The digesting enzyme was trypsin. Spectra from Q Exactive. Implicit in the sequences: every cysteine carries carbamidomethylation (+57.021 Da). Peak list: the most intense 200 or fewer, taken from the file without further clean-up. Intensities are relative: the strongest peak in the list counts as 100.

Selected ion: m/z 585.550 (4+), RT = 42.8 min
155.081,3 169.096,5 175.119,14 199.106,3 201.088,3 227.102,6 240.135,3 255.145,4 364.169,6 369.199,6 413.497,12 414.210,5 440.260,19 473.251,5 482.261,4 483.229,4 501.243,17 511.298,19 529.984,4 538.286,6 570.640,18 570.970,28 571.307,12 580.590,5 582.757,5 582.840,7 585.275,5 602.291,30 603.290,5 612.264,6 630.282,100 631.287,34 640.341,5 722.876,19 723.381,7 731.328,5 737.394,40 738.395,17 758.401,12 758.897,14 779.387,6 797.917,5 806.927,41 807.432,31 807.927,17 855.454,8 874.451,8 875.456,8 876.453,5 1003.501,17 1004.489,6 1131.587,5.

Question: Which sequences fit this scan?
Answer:
- RAEGSEPPAAELKEHPEAPAPR, near certain, 99%

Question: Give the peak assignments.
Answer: 169.096 = PA internal, 175.119 = y1, 199.106 = EP-CO internal, 201.088 = AE internal, 227.102 = EP internal, 240.135 = PAA internal, 255.145 = y2-NH3, 364.169 = b7++, 369.199 = y7++, 414.210 = b4, 440.260 = y4, 482.261 = y13+++, 483.229 = b5-H2O, 501.243 = b5, 511.298 = y5, 538.286 = y15+++, 570.640 = y16+++, 570.970 = y16+++ isotope, 571.307 = y16+++ 2nd isotope, 602.291 = a6, 603.290 = a6 isotope, 612.264 = b6-H2O, 630.282 = b6, 631.287 = b6 isotope, 640.341 = y6, 722.876 = y13++, 723.381 = y13++ isotope, 737.394 = y7, 738.395 = y7 isotope, 758.401 = y14++, 758.897 = y14++ isotope, 797.917 = y15-H2O++, 806.927 = y15++, 807.432 = y15++ isotope, 807.927 = y15++ 2nd isotope, 855.454 = y16++, 874.451 = y8, 875.456 = y8 isotope, 876.453 = y8 2nd isotope, 1003.501 = y9, 1131.587 = y10

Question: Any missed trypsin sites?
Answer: 2 (after R1 and K13).